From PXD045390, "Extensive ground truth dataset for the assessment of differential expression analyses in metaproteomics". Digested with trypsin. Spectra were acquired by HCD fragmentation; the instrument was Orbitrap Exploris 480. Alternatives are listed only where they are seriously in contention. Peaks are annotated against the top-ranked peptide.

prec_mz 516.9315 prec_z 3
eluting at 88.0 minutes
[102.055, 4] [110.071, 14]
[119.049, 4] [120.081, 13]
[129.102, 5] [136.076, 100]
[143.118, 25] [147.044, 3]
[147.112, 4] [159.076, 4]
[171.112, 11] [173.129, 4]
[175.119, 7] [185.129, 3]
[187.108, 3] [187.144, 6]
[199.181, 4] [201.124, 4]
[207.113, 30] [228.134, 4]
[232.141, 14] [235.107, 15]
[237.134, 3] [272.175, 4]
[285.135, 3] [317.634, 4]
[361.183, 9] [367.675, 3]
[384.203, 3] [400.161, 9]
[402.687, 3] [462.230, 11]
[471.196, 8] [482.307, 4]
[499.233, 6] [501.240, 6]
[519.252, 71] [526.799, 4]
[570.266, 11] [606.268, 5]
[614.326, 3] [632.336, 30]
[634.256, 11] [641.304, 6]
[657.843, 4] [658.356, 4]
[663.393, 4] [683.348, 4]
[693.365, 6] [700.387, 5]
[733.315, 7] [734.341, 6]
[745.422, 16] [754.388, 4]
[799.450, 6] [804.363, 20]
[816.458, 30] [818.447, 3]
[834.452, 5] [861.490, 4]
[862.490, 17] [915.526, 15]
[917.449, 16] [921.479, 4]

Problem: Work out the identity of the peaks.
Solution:
y1+ +R	175.119
y2+ +G	232.141
y3+ +E	361.183
y4+ +T	462.230
y5+ +G	519.252
y6+ +L	632.336
y7+ +L	745.422
y8+ +A	816.458
y9+ +V	915.526
y10++ +H	526.799
y12++ +DF	657.843
y13++ +A	693.365
b2+ +YA	235.107
b5+ +DFH	634.256
b5++	317.634
b7+ +VA	804.363
b7++	402.687
b8+ +L	917.449
y5-H2O+	501.240
y6-H2O+	614.326
a2+	207.113
a5+	606.268
int(VA-CO)	143.118
int(GT)	159.076
int(VA)	171.112
int(AL)	185.129
int(HV)	237.134
int(FH)	285.135
int(FHV)	384.203
int(DFH)	400.161
int(ADFH)	471.196
int(DFHV)	499.233
imm. E	102.055
imm. H	110.071
imm. F	120.081
imm. Y	136.076

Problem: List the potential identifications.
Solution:
#1 YADFHVALLGTEGR	secure